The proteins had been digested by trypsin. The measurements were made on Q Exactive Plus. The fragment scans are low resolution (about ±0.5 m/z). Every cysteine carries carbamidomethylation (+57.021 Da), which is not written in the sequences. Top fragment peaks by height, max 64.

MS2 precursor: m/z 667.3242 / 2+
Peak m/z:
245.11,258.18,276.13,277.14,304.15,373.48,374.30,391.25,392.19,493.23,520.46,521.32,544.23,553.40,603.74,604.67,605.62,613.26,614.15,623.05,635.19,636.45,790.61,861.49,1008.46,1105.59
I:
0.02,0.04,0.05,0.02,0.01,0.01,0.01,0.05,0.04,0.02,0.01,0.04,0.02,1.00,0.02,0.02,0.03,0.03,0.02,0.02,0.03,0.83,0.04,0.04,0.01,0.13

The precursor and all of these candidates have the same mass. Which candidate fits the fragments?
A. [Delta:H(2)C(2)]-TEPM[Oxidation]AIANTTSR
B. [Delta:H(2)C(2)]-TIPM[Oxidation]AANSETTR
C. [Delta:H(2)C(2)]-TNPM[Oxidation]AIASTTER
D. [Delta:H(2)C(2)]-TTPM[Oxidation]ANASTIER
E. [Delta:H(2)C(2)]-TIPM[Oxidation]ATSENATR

(D)
Number of matched b and y ions: 1 for A, 2 for B, 2 for C, 9 for D and 2 for E.

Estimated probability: 0.85
Peak annotations: y2 (304.15), y10^2 (553.40), y11^2 (603.74), y7 (790.61), y8 (861.49), y10 (1105.59)